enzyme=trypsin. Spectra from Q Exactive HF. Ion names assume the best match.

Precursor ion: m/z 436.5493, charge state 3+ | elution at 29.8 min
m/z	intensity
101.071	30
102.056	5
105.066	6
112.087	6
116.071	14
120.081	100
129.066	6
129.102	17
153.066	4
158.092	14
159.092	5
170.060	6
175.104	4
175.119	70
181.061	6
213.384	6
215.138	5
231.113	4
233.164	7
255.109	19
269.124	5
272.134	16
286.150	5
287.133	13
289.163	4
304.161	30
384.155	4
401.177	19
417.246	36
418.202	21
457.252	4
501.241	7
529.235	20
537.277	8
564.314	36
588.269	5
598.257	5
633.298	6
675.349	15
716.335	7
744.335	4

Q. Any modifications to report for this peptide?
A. None.

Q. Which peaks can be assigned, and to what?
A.
120.081,imm(F)
175.119,y1
417.246,y3
564.314,y4
101.071,imm(Q)
304.161,y2
529.235,b4
255.109,b2-NH3
401.177,b3
272.134,b2
675.349,y5-NH3
158.092,y1-NH3
287.133,y2-NH3
716.335,a6
501.241,a4
112.087,imm(R-NH3)
598.257,b5-H2O
286.150,y2-H2O
102.056,imm(E)
744.335,b6
384.155,b3-NH3

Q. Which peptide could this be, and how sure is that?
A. DREQSQFLER (secure)

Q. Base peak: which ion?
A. For m/z 120.081, the assignment is imm(F): the immonium ion of phenylalanine.